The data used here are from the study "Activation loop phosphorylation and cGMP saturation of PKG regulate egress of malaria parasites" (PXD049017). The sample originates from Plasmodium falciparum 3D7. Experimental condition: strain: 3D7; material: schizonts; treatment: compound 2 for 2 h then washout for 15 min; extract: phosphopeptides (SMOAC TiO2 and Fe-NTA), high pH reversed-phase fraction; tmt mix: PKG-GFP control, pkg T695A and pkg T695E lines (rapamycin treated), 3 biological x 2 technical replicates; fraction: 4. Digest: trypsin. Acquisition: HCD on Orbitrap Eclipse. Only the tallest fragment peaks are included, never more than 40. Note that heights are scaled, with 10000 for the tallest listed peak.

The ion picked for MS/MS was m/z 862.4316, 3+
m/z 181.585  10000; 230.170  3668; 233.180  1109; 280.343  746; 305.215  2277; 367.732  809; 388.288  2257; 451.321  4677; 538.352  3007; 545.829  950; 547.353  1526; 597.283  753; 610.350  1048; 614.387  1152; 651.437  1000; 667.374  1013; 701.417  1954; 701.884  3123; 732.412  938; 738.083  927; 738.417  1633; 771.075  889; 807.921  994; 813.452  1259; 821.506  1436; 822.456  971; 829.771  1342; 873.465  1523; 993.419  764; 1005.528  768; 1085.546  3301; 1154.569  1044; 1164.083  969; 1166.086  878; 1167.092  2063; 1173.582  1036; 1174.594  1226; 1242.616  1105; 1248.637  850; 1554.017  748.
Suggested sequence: [+304.2071]-SK[+304.2071]HEENS[+79.9663]PDGDSYK[+304.2071]
Confidence: very high
Mods: a TMTpro tag on the N-terminus, a TMTpro tag on K2, phosphorylation on S7 and a TMTpro tag on K14
Matched intensity: 36%
Protein's organism: Plasmodium falciparum
Precursor neutral mass: 2584.273 Da
Stretches of unproven order: S1-E4, P8-D9, G10-D11
Peak annotations: cleaved tag (305.215), y1 (451.321), b4^2 (545.829), b5^2 (610.350), y2 (614.387), b6^2 (667.374), y3 (701.417), b7-98^2 (701.884), b9-98^2 (807.921), precursor-98^3 (829.771), y5 (873.465), y7 (1085.546), y8-98 (1154.569)